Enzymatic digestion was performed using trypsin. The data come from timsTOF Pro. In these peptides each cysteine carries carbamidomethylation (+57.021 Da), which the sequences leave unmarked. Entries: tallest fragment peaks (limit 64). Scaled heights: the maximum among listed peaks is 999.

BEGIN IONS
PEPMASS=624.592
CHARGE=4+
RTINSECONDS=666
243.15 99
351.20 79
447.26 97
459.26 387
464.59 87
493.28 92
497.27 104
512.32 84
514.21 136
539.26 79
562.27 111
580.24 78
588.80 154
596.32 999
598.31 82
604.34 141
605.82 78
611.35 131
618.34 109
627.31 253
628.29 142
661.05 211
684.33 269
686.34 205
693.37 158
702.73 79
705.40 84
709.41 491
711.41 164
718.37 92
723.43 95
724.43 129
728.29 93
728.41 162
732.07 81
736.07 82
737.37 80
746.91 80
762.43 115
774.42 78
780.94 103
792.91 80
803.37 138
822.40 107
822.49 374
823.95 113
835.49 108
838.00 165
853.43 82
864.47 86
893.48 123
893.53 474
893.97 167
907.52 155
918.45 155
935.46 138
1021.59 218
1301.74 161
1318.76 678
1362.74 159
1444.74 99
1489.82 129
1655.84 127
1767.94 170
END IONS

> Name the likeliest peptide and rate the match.
(pyro)-QTTSNLGHLNKPSIQALIHGLNR
Certainty: 99%

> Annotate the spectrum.
459.26 y4
596.32 y5
709.41 y6
822.49 y7
893.53 y8
447.26 y8++
1021.59 y9
611.35 y11++
1318.76 y12
780.94 y14++
604.34 y16+++
661.05 y18+++
628.29 b6
935.46 b9
893.97 b17++
774.42 b22+++
1301.74 y12-NH3
918.45 b9-NH3
792.91 b15-H2O++
1655.84 b16-H2O
493.28 int(HLNK)
497.27 int(PSIQA)